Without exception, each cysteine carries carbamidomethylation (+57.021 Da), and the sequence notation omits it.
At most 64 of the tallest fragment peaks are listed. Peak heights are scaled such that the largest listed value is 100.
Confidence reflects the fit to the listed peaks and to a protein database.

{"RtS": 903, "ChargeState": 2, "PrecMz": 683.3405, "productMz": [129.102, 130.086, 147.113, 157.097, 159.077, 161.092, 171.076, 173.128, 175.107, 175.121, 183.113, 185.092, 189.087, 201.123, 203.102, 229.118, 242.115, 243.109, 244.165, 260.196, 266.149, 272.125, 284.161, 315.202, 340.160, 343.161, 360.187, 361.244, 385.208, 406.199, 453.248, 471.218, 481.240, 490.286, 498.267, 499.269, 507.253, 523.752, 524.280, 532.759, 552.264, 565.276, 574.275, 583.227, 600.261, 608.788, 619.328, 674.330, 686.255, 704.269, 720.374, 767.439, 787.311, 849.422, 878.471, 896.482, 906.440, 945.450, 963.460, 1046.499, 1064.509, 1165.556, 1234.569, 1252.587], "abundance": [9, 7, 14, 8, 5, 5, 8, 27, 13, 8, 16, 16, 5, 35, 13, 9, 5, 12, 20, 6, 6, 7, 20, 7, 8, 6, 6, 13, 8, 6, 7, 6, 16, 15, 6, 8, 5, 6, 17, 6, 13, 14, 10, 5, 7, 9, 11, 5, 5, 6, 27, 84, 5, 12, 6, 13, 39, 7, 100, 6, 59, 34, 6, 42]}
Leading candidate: ISTTGGETEETLK
Match confidence: 0.99
Not ruled out: none
Mods: none; Explained intensity: 64%; Measured neutral mass: 1364.666 Da; Stretches of unproven order: none
Marked peaks: y(1)-H2O+ 129.102; y(1)-NH3+ 130.086; y(1)+ 147.113; TG internal 159.077; ST-CO internal 161.092; ST-H2O internal 171.076; a(2)+ 173.128; TT-CO internal 175.107; b(2)-H2O+ 183.113; TT-H2O internal 185.092; ST internal 189.087; b(2)+ 201.123; TT internal 203.102; y(2)+ 260.196; b(3)-H2O+ 284.161; y(3)+ 361.244; b(4)-H2O+ 385.208; y(4)+ 490.286; y(10)-H2O++ 523.752; y(10)++ 532.759; y(11)-H2O++ 574.275; y(5)+ 619.328; p-H2O++ 674.330; y(6)+ 720.374; y(7)+ 849.422; y(8)+ 906.440; y(9)-H2O+ 945.450; y(9)+ 963.460; y(10)-H2O+ 1046.499; y(10)+ 1064.509; y(11)+ 1165.556; y(12)-H2O+ 1234.569; y(12)+ 1252.587

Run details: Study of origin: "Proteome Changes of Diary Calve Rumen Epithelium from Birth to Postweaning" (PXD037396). Sample: Bos taurus. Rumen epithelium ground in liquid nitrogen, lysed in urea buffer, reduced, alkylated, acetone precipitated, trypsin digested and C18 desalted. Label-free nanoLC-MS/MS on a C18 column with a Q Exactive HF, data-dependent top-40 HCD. Peptides were generated by digestion with trypsin. Recorded with HCD fragmentation (instrument: Q Exactive HF).